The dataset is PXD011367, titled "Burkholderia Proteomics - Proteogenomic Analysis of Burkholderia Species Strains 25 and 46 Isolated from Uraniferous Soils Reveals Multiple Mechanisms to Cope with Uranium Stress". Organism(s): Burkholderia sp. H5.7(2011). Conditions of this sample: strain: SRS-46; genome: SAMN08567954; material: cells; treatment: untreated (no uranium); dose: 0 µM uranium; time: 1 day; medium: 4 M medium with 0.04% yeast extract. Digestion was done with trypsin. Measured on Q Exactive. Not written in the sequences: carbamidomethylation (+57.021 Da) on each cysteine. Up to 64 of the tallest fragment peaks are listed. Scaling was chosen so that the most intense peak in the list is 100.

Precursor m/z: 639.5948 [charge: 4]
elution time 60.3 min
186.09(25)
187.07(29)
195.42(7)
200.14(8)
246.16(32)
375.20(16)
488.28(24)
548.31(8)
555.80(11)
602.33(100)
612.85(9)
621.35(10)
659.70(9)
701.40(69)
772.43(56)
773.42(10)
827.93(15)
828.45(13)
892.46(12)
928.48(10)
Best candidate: RIEVGKENTTIIDGAGEAVNIEAR [0.90]
Modified residues: none
Molecular formula: C107H183N33O39
Calculated mass: 2554.3351 Da
Error: +5.9 ppm
Cleavages seen: 7 of 23
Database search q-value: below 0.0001
Precursor neutral mass: 2554.350 Da
Peak labels:
| m/z | ion |
|---|---|
| 246.16 | y2 |
| 375.20 | y3 |
| 488.28 | y4 |
| 602.33 | y5 |
| 701.40 | y6 |
| 772.43 | y7 |
| 621.35 | b11^2+ |
| 892.46 | b17^2+ |
| 555.80 | b10-18^2+ |
| 186.09 | int(GAG) |
| 187.07 | int(GE) |